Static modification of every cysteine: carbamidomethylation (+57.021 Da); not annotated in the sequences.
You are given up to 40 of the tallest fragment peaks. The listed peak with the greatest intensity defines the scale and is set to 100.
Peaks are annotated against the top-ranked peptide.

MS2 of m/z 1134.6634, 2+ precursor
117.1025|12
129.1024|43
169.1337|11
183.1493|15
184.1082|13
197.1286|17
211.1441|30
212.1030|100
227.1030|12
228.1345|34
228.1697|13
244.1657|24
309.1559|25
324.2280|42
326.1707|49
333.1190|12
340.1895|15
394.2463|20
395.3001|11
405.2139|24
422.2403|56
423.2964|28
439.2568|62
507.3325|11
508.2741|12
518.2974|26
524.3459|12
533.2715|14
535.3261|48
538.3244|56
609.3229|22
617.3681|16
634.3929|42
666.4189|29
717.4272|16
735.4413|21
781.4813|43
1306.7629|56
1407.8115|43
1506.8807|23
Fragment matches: 244.1657: y2 +KP; 781.4813: y7; 1306.7629: y12; 1407.8115: y13 +T; 1506.8807: y14 +V; 228.1345: b2 +VQ; 666.4189: y6-H2O; 309.1559: internal PNP; 324.2280: internal PLL; 326.1707: internal PVE; 340.1895: internal PEL; 422.2403: internal PNPL; 423.2964: internal PLLV; 439.2568: internal PVEL; 524.3459: internal PLLVT; 535.3261: internal PNPLL; 538.3244: internal PVELV; 634.3929: internal PNPLLV
Candidates:
* VQPNPLLVTPELSVPVELVKP (fairly confident, 90%)
Cleavages seen: 6 of 20
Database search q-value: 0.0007

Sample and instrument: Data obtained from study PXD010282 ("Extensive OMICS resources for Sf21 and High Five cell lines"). The study's record names Spodoptera frugiperda and Trichoplusia ni. Sample conditions: strain: Sf21; material: cells; extract: tryptic peptides, high pH reversed-phase prefractionated; method: MaxQuant Andromeda peak list, HCD FTMS. Enzyme: trypsin. The software merged each recognised isotope cluster into one peak at charge 1.